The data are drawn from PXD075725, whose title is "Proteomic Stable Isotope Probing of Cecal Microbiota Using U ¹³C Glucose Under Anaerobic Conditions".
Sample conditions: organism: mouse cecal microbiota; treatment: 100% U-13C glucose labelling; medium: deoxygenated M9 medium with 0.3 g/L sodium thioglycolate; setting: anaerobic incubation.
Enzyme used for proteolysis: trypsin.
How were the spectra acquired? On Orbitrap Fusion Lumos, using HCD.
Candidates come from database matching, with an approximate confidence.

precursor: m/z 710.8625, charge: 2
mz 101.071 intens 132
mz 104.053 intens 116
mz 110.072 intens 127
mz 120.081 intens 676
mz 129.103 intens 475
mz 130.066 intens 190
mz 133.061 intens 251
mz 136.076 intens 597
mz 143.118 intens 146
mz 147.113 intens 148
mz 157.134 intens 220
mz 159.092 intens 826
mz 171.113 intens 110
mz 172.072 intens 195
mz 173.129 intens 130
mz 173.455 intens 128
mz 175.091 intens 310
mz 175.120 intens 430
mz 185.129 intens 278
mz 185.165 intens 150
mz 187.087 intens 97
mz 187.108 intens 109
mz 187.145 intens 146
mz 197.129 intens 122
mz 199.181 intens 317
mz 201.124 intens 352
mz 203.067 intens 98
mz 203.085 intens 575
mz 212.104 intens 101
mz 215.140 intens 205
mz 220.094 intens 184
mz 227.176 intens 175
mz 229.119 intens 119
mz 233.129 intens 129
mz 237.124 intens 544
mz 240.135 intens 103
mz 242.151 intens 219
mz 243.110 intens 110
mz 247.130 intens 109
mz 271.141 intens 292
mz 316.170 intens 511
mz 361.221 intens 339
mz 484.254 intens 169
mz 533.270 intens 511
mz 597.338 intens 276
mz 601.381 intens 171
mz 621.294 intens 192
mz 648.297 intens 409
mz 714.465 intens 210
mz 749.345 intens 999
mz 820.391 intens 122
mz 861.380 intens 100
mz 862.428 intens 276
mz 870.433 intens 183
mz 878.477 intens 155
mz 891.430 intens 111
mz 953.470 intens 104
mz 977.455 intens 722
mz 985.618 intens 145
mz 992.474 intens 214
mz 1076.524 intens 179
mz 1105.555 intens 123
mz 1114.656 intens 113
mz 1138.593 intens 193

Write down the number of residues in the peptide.
It contains 13 residues.

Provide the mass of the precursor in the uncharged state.
Neutral mass: 1419.710 Da; formula: (m/z − 1.00728) × 2.

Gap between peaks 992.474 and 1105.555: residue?
A gap of 113.081 fits leucine or isoleucine (L/I), residue mass 113.084.

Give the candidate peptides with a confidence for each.
MAIITAAQKDMDI
Reliability: 0.99

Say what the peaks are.
247.130: y2, 621.294: y5, 820.391: y7, 891.430: y8, 992.474: y9, 1105.555: y10, 203.085: b2, 316.170: b3, 229.119: y2-H2O, 175.091: a2, 271.141: internal-AAQ, 101.071: imm. Q, 104.053: imm. M

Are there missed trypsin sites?
1 in total, after K9.